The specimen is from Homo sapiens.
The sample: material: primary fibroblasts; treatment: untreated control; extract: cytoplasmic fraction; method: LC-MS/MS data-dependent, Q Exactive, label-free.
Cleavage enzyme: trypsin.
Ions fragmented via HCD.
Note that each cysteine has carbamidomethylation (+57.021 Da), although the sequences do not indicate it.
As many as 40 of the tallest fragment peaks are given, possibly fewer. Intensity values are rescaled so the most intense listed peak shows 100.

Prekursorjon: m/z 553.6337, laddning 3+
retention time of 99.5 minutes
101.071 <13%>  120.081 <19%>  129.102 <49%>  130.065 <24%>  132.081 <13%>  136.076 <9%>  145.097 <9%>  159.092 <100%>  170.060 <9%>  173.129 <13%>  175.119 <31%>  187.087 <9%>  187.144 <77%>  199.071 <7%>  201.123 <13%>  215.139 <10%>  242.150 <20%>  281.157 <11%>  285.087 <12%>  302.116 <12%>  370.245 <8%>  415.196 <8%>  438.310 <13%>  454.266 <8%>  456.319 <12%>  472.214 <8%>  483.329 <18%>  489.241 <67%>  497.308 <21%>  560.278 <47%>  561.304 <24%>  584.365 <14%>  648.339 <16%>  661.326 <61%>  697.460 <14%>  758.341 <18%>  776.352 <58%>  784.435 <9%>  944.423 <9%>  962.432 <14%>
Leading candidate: TIKLQIWDTAGQER - 99%
Calculated mass: 1657.8788 Da
Mass error: +0.3 ppm
Explained intensity: 67%
Bond coverage: 8 of 13
Observed mass: 1657.879 Da
Order taken from the database: T1-I2, K3-L4, Q5-I6, G11-E13
Peak identities: 175.119 (y_1+); 489.241 (y_4+); 560.278 (y_5+); 661.326 (y_6+); 776.352 (y_7+); 962.432 (y_8+); 215.139 (b_2+); 456.319 (b_4+); 697.460 (b_6+); 415.196 (y_3-NH3+); 472.214 (y_4-NH3+); 758.341 (y_7-H2O+); 944.423 (y_8-H2O+); 438.310 (b_4-H2O+); 187.144 (a_2+); 242.150 (internal-LQ); 370.245 (internal-KLQ); 483.329 (internal-IKLQ); 101.071 (imm Q); 159.092 (imm W)